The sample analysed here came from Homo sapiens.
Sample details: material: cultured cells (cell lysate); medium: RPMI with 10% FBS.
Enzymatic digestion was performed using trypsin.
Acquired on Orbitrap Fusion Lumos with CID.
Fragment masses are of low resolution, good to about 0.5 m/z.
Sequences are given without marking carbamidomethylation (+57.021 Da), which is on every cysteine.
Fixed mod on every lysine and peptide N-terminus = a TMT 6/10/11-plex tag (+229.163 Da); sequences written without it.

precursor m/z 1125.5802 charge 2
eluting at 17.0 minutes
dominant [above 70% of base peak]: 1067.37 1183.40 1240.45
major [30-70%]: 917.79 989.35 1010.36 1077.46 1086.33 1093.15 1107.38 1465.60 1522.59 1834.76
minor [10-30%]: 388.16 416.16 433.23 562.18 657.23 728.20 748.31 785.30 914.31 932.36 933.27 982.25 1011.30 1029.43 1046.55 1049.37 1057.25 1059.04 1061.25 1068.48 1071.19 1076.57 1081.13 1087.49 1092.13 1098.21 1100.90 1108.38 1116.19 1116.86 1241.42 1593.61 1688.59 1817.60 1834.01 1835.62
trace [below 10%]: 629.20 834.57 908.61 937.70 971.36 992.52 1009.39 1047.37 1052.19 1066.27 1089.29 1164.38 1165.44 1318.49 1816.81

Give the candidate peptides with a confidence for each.
GEPGSAGPQGPPGPSGEEGK (99%)

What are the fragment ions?
388.16 a2; 416.16 b2 or y2-NH3; 433.23 y2; 562.18 y3; 629.20 a5; 657.23 b5; 728.20 b6; 748.31 y5; 785.30 b7; 914.31 y7-H2O; 917.79 y18^2; 932.36 y7; 933.27 y7 iso1; 971.36 y8-H2O; 982.25 y19^2 or a9; 989.35 y8; 1010.36 b9; 1011.30 b9 iso1; 1049.37 b10-H2O; 1067.37 b10; 1068.48 b10 iso1; 1086.33 y9; 1087.49 y9 iso1; 1164.38 b11; 1165.44 y10-H2O; 1183.40 y10; 1240.45 y11; 1241.42 y11 iso1; 1318.49 b13; 1465.60 y13; 1522.59 y14; 1593.61 y15; 1688.59 b17; 1834.76 y18; 1835.62 y18 iso1

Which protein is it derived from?
Collagen alpha-2(I) chain (COL1A2, P08123), residues 361 to 380.

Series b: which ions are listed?
b5, b6, b7, b9, b10, b11, b13 and b17.